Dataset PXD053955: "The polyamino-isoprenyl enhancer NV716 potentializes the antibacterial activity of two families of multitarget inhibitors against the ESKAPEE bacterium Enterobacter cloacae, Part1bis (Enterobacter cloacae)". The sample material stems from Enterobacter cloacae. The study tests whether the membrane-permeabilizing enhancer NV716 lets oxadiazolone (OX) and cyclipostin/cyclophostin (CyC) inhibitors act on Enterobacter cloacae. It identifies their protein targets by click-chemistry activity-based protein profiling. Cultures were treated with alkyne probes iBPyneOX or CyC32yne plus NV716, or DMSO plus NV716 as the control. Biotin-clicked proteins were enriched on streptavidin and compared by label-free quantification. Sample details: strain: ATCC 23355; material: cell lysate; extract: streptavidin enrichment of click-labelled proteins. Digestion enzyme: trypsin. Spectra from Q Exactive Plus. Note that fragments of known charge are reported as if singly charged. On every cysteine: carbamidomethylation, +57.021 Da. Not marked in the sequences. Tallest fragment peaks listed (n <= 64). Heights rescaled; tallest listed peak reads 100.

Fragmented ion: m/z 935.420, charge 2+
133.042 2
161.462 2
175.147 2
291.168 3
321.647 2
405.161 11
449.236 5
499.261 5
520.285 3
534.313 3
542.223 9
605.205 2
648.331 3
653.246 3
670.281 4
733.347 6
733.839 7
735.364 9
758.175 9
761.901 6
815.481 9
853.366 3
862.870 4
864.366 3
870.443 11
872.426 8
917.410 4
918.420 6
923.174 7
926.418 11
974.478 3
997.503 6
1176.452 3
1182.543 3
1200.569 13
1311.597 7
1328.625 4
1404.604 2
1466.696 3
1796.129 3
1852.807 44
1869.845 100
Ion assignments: 291.17 -> y3 | 449.24 -> y5 | 648.33 -> y8 | 735.36 -> y9 | 872.43 -> y10 | 1200.57 -> y14 | 1328.63 -> y15 | 733.35 -> y16 2+ | 405.16 -> b3 | 542.22 -> b4 | 670.28 -> b5 | 1311.60 -> y15-NH3 | 853.37 -> b18-H2O 2+ | 133.04 -> a1 | 926.42 -> precursor-H2O 2+ | 1869.85 -> precursor | 733.84 -> y16 2+ isotope
Possible identities:
1. CPFHQGGVDHSAGAGTGSK (prob. 99%)
Intensity explained: 58%
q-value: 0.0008
Precursor neutral mass: 1868.825 Da